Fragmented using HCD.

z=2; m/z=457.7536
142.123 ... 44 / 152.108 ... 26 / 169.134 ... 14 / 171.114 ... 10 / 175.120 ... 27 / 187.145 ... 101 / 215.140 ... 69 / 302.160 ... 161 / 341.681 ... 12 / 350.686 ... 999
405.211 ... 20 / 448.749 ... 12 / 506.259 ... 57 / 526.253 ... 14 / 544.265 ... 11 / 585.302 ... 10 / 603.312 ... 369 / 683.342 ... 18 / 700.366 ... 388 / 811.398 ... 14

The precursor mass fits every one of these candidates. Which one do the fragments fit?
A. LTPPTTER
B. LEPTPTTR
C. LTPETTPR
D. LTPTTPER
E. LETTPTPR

Choose A, LTPPTTER. Tally of matched b and y ions: 8 for A, 1 for B, 6 for C, 6 for D and 1 for E.

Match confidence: 0.99
Assigned peaks: 175.120 = y1; 405.211 = y3; 506.259 = y4; 603.312 = y5; 302.160 = y5++; 700.366 = y6; 350.686 = y6++; 215.140 = b2; 585.302 = y5-H2O; 683.342 = y6-NH3; 341.681 = y6-H2O++; 187.145 = a2; 448.749 = p-H2O++; 526.253 = internal PPTTE